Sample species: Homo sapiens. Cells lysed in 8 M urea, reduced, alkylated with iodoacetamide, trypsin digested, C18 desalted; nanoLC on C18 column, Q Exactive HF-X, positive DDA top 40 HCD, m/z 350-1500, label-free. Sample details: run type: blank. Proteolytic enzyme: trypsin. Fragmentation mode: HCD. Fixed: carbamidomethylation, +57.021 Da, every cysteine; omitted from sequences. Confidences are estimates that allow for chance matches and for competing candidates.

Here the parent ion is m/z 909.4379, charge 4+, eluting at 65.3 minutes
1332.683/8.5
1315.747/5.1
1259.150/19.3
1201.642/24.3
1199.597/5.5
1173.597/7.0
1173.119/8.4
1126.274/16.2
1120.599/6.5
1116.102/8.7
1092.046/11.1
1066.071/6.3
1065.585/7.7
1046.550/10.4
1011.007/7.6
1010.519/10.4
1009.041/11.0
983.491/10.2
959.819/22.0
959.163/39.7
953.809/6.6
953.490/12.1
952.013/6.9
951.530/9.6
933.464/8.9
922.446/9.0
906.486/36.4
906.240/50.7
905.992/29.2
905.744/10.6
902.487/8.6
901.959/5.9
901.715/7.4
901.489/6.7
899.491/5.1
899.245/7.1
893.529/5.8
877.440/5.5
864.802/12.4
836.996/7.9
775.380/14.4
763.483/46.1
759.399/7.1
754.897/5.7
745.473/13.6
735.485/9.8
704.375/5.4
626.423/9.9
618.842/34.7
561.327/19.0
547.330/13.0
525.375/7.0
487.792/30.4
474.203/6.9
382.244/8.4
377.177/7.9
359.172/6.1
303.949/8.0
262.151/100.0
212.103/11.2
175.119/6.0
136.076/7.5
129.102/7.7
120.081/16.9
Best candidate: KGQEAGGFFEDASQYDENLSFQDMNLSRPLLK (60%)
Matched peaks: 1010.519 y17^2+, 1092.046 y18^2+, 1199.597 y20^2+, 775.380 b8, 922.446 b9, 129.102 y1-18, 120.081 imm F, 136.076 imm Y